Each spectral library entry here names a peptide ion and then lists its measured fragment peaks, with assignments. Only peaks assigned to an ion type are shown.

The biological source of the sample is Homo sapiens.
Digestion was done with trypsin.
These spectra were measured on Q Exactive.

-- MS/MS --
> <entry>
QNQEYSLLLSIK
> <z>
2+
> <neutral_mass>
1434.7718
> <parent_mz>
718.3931
| Product m/z | Int. | Annotation |
| :--- | :--- | :--- |
| 1193.673 | 38 | y10 |
| 1176.651 | 7 | y10-NH3 |
| 1065.614 | 54 | y9 |
| 959.449 | 4 | b8-NH3 |
| 936.574 | 100 | y8 |
| 773.513 | 73 | y7 |
| 686.479 | 8 | y6 |
| 646.246 | 4 | b5-NH3 |
| 588.331 | 9 | y10-H2O++ |
| 573.398 | 25 | y5 |
| 483.181 | 26 | b4-NH3 |
| 482.198 | 7 | b4-H2O |
| 460.312 | 34 | y4 |
| 442.303 | 3 | y4-H2O |
| 371.168 | 8 | b3 |
| 354.140 | 39 | b3-NH3 |
| 347.230 | 59 | y3 |
| 260.197 | 12 | y2 |
| 258.109 | 4 | internal QE |
| 243.110 | 31 | b2 |
| 227.174 | 7 | internal LL |
| 226.082 | 35 | b2-NH3 |
| 225.098 | 14 | b2-H2O |
| 201.123 | 8 | internal SL |
| 199.180 | 9 | internal LL-CO |
| 183.113 | 3 | internal SL-H2O |
| 173.128 | 21 | internal SL-CO |
| 147.113 | 29 | y1 |
How sure: almost certain